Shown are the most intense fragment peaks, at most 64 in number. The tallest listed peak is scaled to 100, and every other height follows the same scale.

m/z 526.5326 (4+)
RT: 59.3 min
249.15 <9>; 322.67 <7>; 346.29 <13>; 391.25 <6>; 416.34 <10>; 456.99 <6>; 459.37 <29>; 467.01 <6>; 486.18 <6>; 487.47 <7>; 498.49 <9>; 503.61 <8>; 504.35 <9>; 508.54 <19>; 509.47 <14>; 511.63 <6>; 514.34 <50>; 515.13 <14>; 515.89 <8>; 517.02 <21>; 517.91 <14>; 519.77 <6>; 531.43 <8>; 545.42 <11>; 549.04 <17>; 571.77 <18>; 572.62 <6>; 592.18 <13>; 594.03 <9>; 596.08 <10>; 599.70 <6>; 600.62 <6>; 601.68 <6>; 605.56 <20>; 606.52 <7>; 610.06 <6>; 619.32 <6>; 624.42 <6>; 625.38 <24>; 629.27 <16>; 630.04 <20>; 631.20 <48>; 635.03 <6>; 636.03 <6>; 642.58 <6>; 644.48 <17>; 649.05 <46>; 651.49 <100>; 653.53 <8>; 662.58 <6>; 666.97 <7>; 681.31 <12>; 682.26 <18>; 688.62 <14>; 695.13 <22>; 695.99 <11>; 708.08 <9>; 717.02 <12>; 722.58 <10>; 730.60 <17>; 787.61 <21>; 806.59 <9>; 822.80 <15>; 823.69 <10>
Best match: VIGLDKESEPDIYNAIK[Carbamyl]R
Confidence: 0.90
Competing matches: nothing close
Error: +0.2 ppm; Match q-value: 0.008; Order taken from the database: V1-D5, K6-I12, K17-R18
Ion assignments: 346.29 [y2] | 459.37 [y3] | 644.48 [y5] | 498.49 [b5] | 649.05 [b12++] | 787.61 [b14++] | 631.20 [y16+++ or y10++] | 730.60 [b13++ or y12-H2O++]

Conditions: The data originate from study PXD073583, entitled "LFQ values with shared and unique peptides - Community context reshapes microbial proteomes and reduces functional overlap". Cell pellets sonicated, proteins separated by SDS-PAGE with in-gel digestion, or S-Trap plus basic pH reversed-phase fractionation for pairwise pellets; supernatants enriched with StrataClean beads then gel. C18 nanoLC, CID data-dependent MS/MS on LTQ Orbitrap, Velos Pro or Elite. The sample: medium: YCFA medium. Enzymatic digestion was performed using trypsin. The method of fragmentation was CID. Expect fragment mass errors of up to 0.5 m/z.